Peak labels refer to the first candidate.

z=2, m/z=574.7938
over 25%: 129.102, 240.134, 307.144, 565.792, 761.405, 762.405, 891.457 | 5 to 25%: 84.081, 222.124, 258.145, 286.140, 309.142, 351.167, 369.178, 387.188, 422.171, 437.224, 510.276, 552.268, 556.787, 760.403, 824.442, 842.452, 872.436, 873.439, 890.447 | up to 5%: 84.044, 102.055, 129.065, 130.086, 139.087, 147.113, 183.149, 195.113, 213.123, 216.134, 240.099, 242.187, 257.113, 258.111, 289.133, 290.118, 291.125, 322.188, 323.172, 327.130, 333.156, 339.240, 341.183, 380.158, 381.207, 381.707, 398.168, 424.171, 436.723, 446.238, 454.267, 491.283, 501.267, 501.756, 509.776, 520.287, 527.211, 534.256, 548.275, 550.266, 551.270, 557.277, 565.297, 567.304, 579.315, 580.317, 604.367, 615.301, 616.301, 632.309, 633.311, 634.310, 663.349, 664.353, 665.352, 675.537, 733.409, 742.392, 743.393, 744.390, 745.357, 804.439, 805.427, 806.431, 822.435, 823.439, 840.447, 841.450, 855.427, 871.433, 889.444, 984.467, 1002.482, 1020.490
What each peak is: 565.792 p-H2O 2+; 129.102 y_1-H2O; 873.439 b_8; 510.276 y_9 2+; 258.145 y_2-H2O; 437.224 b_8 2+; 84.081 imm(K-NH3); 147.113 y_1; 491.283 y_4; 804.439 y_7; 240.099 b_2-H2O; 604.367 y_5; 733.409 y_6; 1002.482 b_9; 130.086 y_1-NH3; 327.130 b_3-H2O; 501.756 y_9-NH3 2+; 446.238 y_8 2+; 501.267 y_9-H2O 2+; 984.467 b_9-H2O; 855.427 b_8-H2O; 258.111 b_2; 398.168 b_4-H2O; 102.055 a_1; 527.211 b_5-H2O; 84.044 imm(E-H2O)
Peptide call: EQSAEISKEK (99%)
PTMs: none; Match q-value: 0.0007; Measured neutral mass: 1147.573 Da
Apparently also in the isolation window: EKEPLKDC(+57.02)K [z=2] - 307.144 y_2; 387.188 b_3; 422.171 y_3; 550.266 y_4; 663.349 y_5; 760.403 y_6; 840.447 b_7; 889.444 y_7

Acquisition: The sample was obtained from Lathyrus oleraceus. Conditions of this sample: material: chloroplast membrane fraction; extract: sucrose gradient membrane fraction, in-gel tryptic digest. Enzyme: trypsin. Instrument for these spectra: Orbitrap Eclipse.